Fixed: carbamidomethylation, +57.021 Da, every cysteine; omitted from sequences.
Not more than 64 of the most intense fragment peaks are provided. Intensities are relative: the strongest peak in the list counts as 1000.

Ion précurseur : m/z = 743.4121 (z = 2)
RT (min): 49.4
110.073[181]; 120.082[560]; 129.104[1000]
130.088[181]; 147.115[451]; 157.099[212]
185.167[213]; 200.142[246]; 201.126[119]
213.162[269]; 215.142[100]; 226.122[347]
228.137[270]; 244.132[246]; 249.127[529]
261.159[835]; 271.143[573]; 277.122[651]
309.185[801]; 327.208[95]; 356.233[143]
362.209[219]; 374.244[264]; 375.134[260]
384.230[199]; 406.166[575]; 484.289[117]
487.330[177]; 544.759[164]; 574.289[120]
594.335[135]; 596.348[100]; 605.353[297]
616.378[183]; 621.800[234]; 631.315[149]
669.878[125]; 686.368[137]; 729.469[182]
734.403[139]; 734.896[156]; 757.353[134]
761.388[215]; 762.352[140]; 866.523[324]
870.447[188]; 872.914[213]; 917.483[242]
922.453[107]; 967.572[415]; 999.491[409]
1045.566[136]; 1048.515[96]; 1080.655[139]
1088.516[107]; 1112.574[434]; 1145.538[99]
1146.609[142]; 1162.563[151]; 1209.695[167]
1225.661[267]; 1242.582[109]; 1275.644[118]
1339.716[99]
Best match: FEELTHLEIINK (prob. 0.99)
Molecular formula: C68H108N16O21 | Calculated mass: 1484.7875 Da | Precursor neutral mass: 1484.810 Da | Residues whose order the peaks leave open: none
Annotation: 110.073 [immonium H], 120.082 [immonium F], 129.104 [y1-H2O+], 130.088 [y1-NH3+], 147.115 [y1+], 200.142 [internal IN-CO], 215.142 [internal LT], 228.137 [internal IN], 244.132 [y2-NH3+], 249.127 [a2+], 261.159 [y2+], 277.122 [b2+], 356.233 [y3-H2O+], 374.244 [y3+], 406.166 [b3+], 484.289 [y8++], 487.330 [y4+], 596.348 [y10-H2O++], 605.353 [y10++], 616.378 [y5+], 669.878 [y11++], 734.403 [parent-H2O++], 734.896 [parent-NH3++], 757.353 [b6+], 866.523 [y7+], 870.447 [b7+], 967.572 [y8+], 999.491 [b8+], 1080.655 [y9+], 1112.574 [b9+], 1209.695 [y10+], 1225.661 [b10+], 1339.716 [b11+]
Likely interfering peptide: IVINMGVGDAVSNAK (2+, m/z 744.41): 213.162 [b2+], 761.388 [y8+], 917.483 [y10+], 1048.515 [y11+], 1162.563 [y12+], 1275.644 [y13+]

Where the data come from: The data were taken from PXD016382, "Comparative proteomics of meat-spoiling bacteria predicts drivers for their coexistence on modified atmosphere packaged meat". The sample: material: bacterial cells; medium: meat simulation medium; time: exponential growth phase. The proteins were cleaved with trypsin. Fragmentation: HCD; instrument: Q Exactive HF-X.